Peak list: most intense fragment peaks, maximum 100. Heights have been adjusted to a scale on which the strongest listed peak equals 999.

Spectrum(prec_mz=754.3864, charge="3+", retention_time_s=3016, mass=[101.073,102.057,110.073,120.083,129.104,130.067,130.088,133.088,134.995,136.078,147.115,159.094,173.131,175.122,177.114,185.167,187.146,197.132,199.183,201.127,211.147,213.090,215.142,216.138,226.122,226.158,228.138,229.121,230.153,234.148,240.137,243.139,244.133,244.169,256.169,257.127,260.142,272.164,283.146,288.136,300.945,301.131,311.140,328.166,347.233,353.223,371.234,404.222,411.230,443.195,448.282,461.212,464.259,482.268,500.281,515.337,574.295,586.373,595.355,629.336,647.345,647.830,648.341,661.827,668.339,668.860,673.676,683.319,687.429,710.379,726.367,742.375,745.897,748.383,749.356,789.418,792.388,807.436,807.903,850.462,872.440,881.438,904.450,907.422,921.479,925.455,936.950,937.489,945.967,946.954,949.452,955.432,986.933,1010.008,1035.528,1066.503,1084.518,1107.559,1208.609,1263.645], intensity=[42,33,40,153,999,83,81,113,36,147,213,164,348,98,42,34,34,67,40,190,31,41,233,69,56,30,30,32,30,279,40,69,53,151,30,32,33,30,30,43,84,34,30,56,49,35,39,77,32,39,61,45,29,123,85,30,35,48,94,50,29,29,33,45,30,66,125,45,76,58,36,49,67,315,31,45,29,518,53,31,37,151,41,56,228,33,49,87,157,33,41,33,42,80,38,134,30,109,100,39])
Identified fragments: 102.057 a(1); 120.083 F immonium; 129.104 y(1)-H2O; 130.088 y(1)-NH3; 136.078 Y immonium; 147.115 y(1); 159.094 W immonium; 173.131 internal-IS-CO; 177.114 b(3)-H2O 2+; 201.127 internal-IS; 213.090 internal-PD; 215.142 a(2); 216.138 y(2)-H2O; 230.153 internal-KT; 234.148 y(2); 243.139 b(2); 244.133 internal-DK; 260.142 internal-TW-CO; 288.136 internal-TW; 301.131 internal-WN; 347.233 y(3); 353.223 b(3)-H2O; 371.234 b(3); 404.222 y(7) 2+; 448.282 y(4); 461.212 internal-PDFT; 482.268 b(4)-H2O; 500.281 b(4); 574.295 internal-PDFTI; 595.355 y(5); 629.336 b(5)-H2O; 647.345 b(5); 661.827 b(10)-H2O 2+; 668.860 y(11) 2+; 673.676 y(16) 3+; 710.379 y(6); 726.367 y(12) 2+; 748.383 prec-H2O 3+; 789.418 y(7)-H2O; 807.436 y(7); 807.903 y(13) 2+; 872.440 y(14)-H2O 2+; 881.438 y(14) 2+; 904.450 y(8)-NH3; 921.479 y(8); 936.950 y(15)-H2O 2+; 945.967 y(15) 2+; 949.452 b(15)-NH3 2+; 1010.008 y(16) 2+; 1035.528 b(8)-H2O; 1107.559 y(9); 1208.609 y(10)
What it could be:
* ELKEFYDKTWNPDFTISK, 99%
Modified residues: none; Calculated monoisotopic mass: 2260.1052 Da; Mass error: +14.2 ppm; Share of listed intensity explained: 73%; Cleavages seen: 16 of 17; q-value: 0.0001; Neutral mass: 2260.137 Da

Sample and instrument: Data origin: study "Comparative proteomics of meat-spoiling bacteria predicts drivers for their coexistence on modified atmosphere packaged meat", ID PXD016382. Sample conditions: material: bacterial cells; medium: meat simulation medium; time: exponential growth phase. Protease: trypsin. The measurements used Q Exactive HF-X as the mass spectrometer and HCD for fragmentation.